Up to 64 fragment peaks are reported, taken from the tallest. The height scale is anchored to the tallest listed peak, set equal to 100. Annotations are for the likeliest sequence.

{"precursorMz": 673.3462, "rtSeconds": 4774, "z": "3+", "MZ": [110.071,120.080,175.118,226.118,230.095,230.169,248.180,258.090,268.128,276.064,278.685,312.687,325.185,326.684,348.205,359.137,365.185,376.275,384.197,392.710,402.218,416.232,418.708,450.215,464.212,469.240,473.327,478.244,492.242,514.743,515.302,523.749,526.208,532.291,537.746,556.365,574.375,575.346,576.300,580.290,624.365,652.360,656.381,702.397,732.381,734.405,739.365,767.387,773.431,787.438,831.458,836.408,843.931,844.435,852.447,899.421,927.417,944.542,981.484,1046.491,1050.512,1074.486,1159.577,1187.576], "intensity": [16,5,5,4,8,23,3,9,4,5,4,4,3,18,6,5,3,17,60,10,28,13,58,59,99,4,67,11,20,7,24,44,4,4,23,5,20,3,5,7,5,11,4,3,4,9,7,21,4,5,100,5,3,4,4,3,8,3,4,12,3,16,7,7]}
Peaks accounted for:
376.275,y1
473.327,y2
574.375,y3
734.405,y4
831.458,y5
416.232,y5(2+)
944.542,y6
402.218,b2
515.302,b3
652.360,b4
326.684,b4(2+)
767.387,b5
384.197,b5(2+)
927.417,b6
464.212,b6(2+)
1074.486,b7
537.746,b7(2+)
1187.576,b8
556.365,y3-H2O
278.685,y3-H2O(2+)
624.365,a4
899.421,a6
1046.491,a7
1159.577,a8
230.095,internal PC[+57.0215]-CO
258.090,internal PC[+57.0215]
276.064,internal DC[+57.0215]
359.137,internal PC[+57.0215]T
526.208,internal LHDC[+57.0215]
110.071,imm. H
120.080,imm. F
230.169,cleaved tag
Interpretation: [+229.1629]-GDLHDC[+57.0215]FIPC[+57.0215]TPK[+229.1629] [0.99]
Modified residues: a TMT 6/10/11-plex tag on the N-terminus, carbamidomethylation on C6, carbamidomethylation on C10 and a TMT 6/10/11-plex tag on K13 | Elemental formula: C83[13C]8H142N20[15N]2O25S2 | Monoisotopic mass: 2017.0167 Da | Matched intensity: 68% | Taxon: Felis catus | Observed mass: 2017.017 Da | Residues the ladder does not order: G1-D2

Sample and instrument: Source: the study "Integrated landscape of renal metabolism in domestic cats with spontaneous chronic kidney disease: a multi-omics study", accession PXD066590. Sample from Felis catus. The sample: material: kidney medulla. Protease for the digest: trypsin. MS/MS acquired on Orbitrap Fusion Lumos.